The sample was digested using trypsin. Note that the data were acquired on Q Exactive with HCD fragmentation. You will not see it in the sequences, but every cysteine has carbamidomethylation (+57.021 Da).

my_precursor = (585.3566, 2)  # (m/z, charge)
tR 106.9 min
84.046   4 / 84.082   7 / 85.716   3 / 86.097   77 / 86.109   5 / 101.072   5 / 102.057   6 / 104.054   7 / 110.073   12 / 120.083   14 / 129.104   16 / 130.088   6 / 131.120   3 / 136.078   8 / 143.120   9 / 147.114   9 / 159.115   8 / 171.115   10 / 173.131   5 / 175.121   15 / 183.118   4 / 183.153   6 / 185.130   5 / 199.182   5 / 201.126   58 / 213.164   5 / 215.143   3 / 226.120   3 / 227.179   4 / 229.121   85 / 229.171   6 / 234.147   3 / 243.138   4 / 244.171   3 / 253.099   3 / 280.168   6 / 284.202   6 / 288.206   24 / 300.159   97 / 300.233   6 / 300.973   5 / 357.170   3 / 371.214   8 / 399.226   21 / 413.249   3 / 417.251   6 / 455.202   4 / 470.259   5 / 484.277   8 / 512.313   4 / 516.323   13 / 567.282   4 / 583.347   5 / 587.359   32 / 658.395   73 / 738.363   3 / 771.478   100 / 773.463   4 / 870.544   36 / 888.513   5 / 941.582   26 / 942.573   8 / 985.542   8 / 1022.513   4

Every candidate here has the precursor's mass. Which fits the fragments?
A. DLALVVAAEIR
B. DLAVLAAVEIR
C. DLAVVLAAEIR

The answer is DLAVLAAVEIR, option B. The matched b and y ions number 10 for A, 14 for B and 10 for C.

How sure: 99%
Peak annotations: 84.046 is Imm-E-H2O; 86.097 is Imm-L/I; 102.057 is Imm-E; 143.120 is int AV-CO; 171.115 is int AV; 175.121 is y1; 185.130 is int LA; 201.126 is a2; 213.164 is int VL; 215.143 is int EI-CO; 229.121 is b2; 243.138 is int EI; 284.202 is int LAV; 288.206 is y2; 300.159 is b3; 399.226 is b4; 417.251 is y3; 512.313 is b5; 516.323 is y4; 583.347 is b6; 587.359 is y5; 658.395 is y6; 771.478 is y7; 870.544 is y8; 941.582 is y9